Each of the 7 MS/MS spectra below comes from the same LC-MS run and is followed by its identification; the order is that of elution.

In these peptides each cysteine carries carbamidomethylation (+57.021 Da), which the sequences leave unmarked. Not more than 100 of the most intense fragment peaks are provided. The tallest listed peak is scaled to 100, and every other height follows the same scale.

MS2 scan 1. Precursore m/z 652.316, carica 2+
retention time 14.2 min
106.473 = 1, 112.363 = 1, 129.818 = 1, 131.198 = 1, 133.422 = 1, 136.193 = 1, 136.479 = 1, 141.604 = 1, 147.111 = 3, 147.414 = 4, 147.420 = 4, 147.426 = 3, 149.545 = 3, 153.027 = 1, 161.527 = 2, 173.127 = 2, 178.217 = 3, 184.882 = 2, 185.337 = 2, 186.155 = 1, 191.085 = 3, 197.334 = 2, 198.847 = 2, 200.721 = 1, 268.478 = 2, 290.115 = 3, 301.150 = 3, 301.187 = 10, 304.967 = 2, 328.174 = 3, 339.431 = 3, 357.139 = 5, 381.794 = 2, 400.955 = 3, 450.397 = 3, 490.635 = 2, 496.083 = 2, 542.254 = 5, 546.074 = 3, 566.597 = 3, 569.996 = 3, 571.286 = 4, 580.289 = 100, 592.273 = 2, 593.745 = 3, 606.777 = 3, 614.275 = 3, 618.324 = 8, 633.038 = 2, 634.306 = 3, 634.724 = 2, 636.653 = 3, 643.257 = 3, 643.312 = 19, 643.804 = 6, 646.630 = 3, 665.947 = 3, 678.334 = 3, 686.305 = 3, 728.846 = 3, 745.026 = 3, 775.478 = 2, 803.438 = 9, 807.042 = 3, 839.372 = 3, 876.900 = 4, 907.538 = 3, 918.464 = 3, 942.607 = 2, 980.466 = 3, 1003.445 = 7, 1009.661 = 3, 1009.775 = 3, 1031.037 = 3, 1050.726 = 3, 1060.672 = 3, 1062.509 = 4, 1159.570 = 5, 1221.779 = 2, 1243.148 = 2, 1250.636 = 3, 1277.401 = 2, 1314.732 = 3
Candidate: GSPGSDGKPGYPGK
Probability correct: 0.99
Formula: C56H86N16O20; Calculated monoisotopic mass: 1302.6204 Da; Measured neutral mass: 1302.617 Da; Order not shown by the fragments: G1-S2, G4-S5, G7-K8, P9-Y11, P12-G13
Matched peaks: 147.111 = y1+, 301.150 = internal DGK, 301.187 = y3+, 357.139 = internal PGSD, 542.254 = internal PGSDGK, 571.286 = y12-H2O++, 580.289 = y12++, 618.324 = y6+, 643.312 = precursor-H2O++, 643.804 = precursor-NH3++, 686.305 = b8+, 803.438 = y8+, 918.464 = y9+, 1003.445 = b11+, 1062.509 = y11+, 1159.570 = y12+

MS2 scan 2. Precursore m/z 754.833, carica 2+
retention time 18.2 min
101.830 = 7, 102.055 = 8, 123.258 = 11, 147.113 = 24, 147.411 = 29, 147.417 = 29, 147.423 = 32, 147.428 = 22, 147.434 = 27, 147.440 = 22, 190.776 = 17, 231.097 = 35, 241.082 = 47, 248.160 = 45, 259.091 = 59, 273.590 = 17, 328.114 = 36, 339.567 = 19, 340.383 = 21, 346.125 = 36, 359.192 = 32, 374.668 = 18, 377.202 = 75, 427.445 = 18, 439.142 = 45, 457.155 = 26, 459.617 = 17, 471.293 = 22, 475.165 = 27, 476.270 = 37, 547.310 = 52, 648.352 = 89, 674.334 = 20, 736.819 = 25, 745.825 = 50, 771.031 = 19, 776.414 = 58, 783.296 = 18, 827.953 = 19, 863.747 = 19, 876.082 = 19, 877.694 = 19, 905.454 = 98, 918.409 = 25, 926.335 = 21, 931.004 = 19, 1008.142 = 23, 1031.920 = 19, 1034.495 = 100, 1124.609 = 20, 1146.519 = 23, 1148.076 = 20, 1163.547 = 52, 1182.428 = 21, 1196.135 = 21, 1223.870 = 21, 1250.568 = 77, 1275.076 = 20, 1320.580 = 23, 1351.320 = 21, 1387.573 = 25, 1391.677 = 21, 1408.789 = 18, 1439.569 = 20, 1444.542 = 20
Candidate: EESEEEQTAVETK
Probability correct: 0.99
Formula: C60H97N15O30; Calculated monoisotopic mass: 1507.6526 Da; Measured neutral mass: 1507.651 Da; Order not shown by the fragments: none
Matched peaks: 102.055 = a1+, 147.113 = y1+, 231.097 = a2+, 241.082 = b2-H2O+, 248.160 = y2+, 259.091 = b2+, 328.114 = b3-H2O+, 346.125 = b3+, 359.192 = y3-H2O+, 377.202 = y3+, 457.155 = b4-H2O+, 475.165 = b4+, 476.270 = y4+, 547.310 = y5+, 648.352 = y6+, 745.825 = precursor-H2O++, 776.414 = y7+, 905.454 = y8+, 1034.495 = y9+, 1146.519 = y10-NH3+, 1163.547 = y10+, 1250.568 = y11+

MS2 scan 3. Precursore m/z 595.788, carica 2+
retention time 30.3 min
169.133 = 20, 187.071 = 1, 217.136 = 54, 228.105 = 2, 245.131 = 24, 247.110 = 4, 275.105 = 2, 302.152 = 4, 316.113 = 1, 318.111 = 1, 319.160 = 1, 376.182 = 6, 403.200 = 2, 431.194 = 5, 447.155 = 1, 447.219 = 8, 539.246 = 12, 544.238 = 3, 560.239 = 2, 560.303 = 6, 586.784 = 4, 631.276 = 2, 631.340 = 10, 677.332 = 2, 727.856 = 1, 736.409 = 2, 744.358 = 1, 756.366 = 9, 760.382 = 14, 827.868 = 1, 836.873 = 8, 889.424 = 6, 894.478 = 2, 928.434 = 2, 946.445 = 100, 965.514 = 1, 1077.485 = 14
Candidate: LMGEEALAGGDK
Probability correct: 0.99
Formula: C49H83N13O19S; Calculated monoisotopic mass: 1189.5649 Da; Measured neutral mass: 1189.561 Da; Order not shown by the fragments: G10-K12
Matched peaks: 187.071 = internal GE, 217.136 = a2+, 245.131 = b2+, 302.152 = b3+, 316.113 = internal GEE, 318.111 = internal MGE, 319.160 = y3+, 376.182 = y4+, 403.200 = a4+, 431.194 = b4+, 447.155 = internal MGEE, 447.219 = y5+, 539.246 = y11++, 560.239 = b5+, 560.303 = y6+, 586.784 = precursor-H2O++, 631.276 = b6+, 631.340 = y7+, 744.358 = b7+, 760.382 = y8+, 889.424 = y9+, 928.434 = y10-H2O+, 946.445 = y10+, 1077.485 = y11+

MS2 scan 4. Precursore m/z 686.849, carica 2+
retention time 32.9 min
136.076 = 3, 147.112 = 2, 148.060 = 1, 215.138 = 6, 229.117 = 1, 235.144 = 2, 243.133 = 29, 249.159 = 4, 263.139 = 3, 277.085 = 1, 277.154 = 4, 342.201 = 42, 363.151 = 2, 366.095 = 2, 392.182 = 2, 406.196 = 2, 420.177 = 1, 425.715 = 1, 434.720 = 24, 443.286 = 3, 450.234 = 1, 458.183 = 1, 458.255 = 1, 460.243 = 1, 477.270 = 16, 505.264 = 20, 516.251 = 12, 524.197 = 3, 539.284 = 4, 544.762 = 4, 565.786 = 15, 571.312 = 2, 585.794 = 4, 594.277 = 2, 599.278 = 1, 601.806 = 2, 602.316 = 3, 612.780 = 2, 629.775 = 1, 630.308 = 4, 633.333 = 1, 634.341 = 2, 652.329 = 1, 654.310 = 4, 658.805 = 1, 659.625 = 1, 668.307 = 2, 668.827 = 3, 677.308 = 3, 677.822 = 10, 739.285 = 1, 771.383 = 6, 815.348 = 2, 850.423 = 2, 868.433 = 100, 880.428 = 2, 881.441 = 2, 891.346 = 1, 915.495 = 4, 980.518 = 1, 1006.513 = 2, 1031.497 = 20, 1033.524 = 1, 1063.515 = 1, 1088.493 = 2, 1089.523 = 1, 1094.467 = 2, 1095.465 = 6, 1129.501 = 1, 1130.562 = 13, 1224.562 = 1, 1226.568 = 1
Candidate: LEVYPPTMGTHK
Probability correct: 0.99
Formula: C62H97N15O18S; Calculated monoisotopic mass: 1371.6857 Da; Measured neutral mass: 1371.683 Da; Order not shown by the fragments: P6-T10
Matched peaks: 136.076 = immonium Y, 147.112 = y1+, 215.138 = a2+, 229.117 = internal EV, 235.144 = internal VY-CO, 243.133 = b2+, 263.139 = internal VY, 342.201 = b3+, 392.182 = internal EVY, 425.715 = y8-H2O++, 434.720 = y8++, 477.270 = a4+, 505.264 = b4+, 516.251 = y9++, 565.786 = y10++, 602.316 = b5+, 630.308 = y11++, 771.383 = y7+, 850.423 = y8-H2O+, 868.433 = y8+, 1031.497 = y9+, 1089.523 = b10+, 1130.562 = y10+

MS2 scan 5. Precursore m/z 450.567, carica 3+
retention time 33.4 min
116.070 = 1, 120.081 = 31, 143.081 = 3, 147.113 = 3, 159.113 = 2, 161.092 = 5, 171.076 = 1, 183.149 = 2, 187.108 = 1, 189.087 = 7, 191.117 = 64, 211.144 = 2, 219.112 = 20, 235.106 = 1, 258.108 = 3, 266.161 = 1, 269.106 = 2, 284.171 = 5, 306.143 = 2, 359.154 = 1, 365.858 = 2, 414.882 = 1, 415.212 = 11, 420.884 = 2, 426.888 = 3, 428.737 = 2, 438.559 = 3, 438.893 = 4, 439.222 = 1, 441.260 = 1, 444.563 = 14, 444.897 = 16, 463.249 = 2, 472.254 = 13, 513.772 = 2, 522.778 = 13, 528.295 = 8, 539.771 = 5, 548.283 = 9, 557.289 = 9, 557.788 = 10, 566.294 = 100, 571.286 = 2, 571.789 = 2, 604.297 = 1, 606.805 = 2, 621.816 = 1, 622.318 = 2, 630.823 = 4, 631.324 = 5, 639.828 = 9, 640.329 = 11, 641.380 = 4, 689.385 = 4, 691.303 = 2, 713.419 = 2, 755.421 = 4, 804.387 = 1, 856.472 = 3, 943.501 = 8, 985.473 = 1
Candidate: AFSTSTNLIMHK
Probability correct: 0.99
Formula: C59H96N16O18S; Calculated monoisotopic mass: 1348.6809 Da; Measured neutral mass: 1348.679 Da; Order not shown by the fragments: none
Matched peaks: 120.081 = immonium F, 147.113 = y1+, 161.092 = internal ST-CO, 171.076 = internal ST-H2O, 189.087 = internal ST, 191.117 = a2+, 219.112 = b2+, 235.106 = internal FS, 266.161 = y2-H2O+, 269.106 = internal MH, 284.171 = y2+, 306.143 = b3+, 415.212 = y3+, 426.888 = y11+++, 428.737 = y7++, 444.563 = precursor-H2O+++, 444.897 = precursor-H2O+++ M+1, 463.249 = y8-H2O++, 472.254 = y8++, 513.772 = y9-H2O++, 522.778 = y9++, 528.295 = y4+, 557.289 = y10-H2O++, 557.788 = y10-H2O++ M+1, 566.294 = y10++, 630.823 = y11-H2O++, 631.324 = y11-H2O++ M+1, 639.828 = y11++, 640.329 = y11++ M+1, 641.380 = y5+, 691.303 = b7-H2O+, 755.421 = y6+, 804.387 = b8-H2O+, 856.472 = y7+, 943.501 = y8+

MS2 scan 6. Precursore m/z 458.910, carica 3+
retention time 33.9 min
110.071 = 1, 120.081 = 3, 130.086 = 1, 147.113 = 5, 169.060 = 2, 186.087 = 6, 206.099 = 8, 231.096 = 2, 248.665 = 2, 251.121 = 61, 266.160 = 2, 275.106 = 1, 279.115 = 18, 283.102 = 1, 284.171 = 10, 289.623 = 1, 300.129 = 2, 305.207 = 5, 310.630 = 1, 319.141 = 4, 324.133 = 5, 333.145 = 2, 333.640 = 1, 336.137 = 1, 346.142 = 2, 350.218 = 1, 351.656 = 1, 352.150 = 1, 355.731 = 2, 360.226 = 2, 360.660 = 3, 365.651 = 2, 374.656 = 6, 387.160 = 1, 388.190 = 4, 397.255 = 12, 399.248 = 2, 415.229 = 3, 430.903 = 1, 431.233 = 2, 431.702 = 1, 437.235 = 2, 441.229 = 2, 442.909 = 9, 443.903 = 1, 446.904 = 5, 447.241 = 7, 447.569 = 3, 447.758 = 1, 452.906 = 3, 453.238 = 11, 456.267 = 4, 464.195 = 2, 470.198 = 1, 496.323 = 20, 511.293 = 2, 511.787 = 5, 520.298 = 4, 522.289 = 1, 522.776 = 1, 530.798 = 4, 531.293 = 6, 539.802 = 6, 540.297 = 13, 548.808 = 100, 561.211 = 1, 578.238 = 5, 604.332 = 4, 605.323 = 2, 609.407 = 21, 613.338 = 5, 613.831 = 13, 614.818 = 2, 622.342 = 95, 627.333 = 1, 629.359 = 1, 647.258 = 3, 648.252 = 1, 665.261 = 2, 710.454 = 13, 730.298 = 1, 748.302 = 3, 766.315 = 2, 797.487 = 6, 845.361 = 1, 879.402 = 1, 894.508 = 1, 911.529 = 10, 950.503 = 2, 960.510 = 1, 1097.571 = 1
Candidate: MFGQNSTLVIHK
Probability correct: 0.99
Formula: C61H99N17O17S; Calculated monoisotopic mass: 1373.7126 Da; Measured neutral mass: 1373.708 Da; Order not shown by the fragments: none
Matched peaks: 110.071 = immonium H, 120.081 = immonium F, 130.086 = y1-NH3+, 147.113 = y1+, 186.087 = internal GQ, 248.665 = y4++, 251.121 = a2+, 266.160 = y2-H2O+, 279.115 = b2+, 284.171 = y2+, 300.129 = internal GQN, 305.207 = y5++, 336.137 = b3+, 350.218 = internal VIH, 355.731 = y6++, 387.160 = internal GQNS, 397.255 = y3+, 399.248 = y7++, 415.229 = y11+++, 447.758 = y8-NH3++, 452.906 = precursor-H2O+++, 453.238 = precursor-NH3+++, 456.267 = y8++, 464.195 = b4+, 496.323 = y4+, 511.293 = y9-H2O++, 511.787 = y9-NH3++, 520.298 = y9++, 539.802 = y10-H2O++, 540.297 = y10-NH3++, 548.808 = y10++, 561.211 = b5-NH3+, 578.238 = b5+, 609.407 = y5+, 613.338 = y11-H2O++, 613.831 = y11-NH3++, 622.342 = y11++, 647.258 = b6-H2O+, 710.454 = y6+, 748.302 = b7-H2O+, 766.315 = b7+, 797.487 = y7+, 879.402 = b8+, 894.508 = y8-NH3+, 911.529 = y8+

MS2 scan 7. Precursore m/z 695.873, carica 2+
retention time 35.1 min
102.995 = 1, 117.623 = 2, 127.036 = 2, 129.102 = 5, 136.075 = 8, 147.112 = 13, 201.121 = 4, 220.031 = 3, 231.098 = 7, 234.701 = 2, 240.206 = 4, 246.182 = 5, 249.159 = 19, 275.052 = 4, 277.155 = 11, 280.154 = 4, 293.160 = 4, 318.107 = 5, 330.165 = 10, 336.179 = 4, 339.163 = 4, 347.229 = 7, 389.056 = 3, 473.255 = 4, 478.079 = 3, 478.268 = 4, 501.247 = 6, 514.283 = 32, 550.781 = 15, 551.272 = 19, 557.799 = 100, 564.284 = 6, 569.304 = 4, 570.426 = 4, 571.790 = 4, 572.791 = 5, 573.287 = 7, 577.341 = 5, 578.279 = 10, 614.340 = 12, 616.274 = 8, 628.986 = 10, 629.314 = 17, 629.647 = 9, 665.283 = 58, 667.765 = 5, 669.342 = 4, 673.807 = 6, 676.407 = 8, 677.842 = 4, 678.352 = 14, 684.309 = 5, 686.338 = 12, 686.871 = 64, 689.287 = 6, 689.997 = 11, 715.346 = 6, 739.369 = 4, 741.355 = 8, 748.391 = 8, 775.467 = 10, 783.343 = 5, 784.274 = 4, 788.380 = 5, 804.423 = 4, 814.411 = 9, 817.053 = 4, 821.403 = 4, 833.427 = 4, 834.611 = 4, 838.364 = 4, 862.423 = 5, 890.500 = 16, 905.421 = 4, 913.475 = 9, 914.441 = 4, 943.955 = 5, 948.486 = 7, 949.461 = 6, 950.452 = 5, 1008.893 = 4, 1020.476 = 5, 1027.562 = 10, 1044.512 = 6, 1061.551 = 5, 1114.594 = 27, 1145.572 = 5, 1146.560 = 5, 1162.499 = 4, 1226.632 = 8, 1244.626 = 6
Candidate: YLSHDVVVMTVK
Probability correct: 0.99
Formula: C63H103N15O18S; Calculated monoisotopic mass: 1389.7326 Da; Measured neutral mass: 1389.731 Da; Order not shown by the fragments: none
Matched peaks: 129.102 = y1-H2O+, 136.075 = immonium Y, 147.112 = y1+, 201.121 = internal LS, 246.182 = y2+, 249.159 = a2+, 277.155 = b2+, 347.229 = y3+, 478.268 = y4+, 501.247 = b4+, 514.283 = y9++, 557.799 = y10++, 564.284 = b10-H2O++, 573.287 = b10++, 577.341 = y5+, 614.340 = y11++, 616.274 = b5+, 676.407 = y6+, 686.871 = precursor-H2O++, 715.346 = b6+, 775.467 = y7+, 814.411 = b7+, 890.500 = y8+, 913.475 = b8+, 1027.562 = y9+, 1044.512 = b9+, 1114.594 = y10+, 1145.572 = b10+, 1226.632 = b11-H2O+, 1244.626 = b11+

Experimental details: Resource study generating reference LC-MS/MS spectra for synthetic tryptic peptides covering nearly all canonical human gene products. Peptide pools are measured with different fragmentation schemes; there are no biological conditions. Recorded for this sample: run type: standard. The data were collected using HCD fragmentation. Source: synthetic peptides.